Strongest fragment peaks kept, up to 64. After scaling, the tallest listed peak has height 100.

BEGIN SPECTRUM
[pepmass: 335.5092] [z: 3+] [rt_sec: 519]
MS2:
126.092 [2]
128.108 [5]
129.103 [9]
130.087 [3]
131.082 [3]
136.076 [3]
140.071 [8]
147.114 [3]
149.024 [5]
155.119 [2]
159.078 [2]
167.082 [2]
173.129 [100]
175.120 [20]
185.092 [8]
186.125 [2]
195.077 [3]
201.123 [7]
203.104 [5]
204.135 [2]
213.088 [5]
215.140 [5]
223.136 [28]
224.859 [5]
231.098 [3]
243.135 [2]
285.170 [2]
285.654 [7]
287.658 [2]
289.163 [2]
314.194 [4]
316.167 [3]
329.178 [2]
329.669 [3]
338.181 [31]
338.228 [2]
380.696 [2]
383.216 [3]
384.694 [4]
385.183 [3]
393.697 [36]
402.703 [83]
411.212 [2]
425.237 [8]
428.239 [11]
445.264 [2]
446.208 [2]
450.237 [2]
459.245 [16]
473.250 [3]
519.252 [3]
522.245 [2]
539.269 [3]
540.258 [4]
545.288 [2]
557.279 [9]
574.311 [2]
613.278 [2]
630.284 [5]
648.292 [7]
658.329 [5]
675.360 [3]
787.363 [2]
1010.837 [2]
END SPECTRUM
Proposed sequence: SLETENRR [very strong, 99%]
Theoretical neutral mass: 1003.5047 Da | Mass error: +1.1 ppm | Bonds covered: 6 of 7 | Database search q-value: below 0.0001 | From protein: Keratin, type I cytoskeletal 18 (KRT18, P05783)
Matched peaks: 173.129 -> a2; 175.120 -> y1; 201.123 -> b2; 203.104 -> int. ET-28; 213.088 -> int. ET-18; 215.140 -> int. LE-28; 223.136 -> y3^2; 231.098 -> int. ET; 243.135 -> int. LE; 287.658 -> y4^2; 314.194 -> y2-17; 329.178 -> y5-18^2; 329.669 -> y5-17^2; 338.181 -> y5^2; 393.697 -> y6-18^2; 402.703 -> y6^2; 428.239 -> y3-17; 445.264 -> y3; 450.237 -> y7-18^2; 459.245 -> y7^2; 557.279 -> y4-17; 574.311 -> y4; 658.329 -> y5-17; 675.360 -> y5

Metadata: Taxonomy: Homo sapiens. Peptides were produced with trypsin as the protease. Setup: Q Exactive HF, HCD.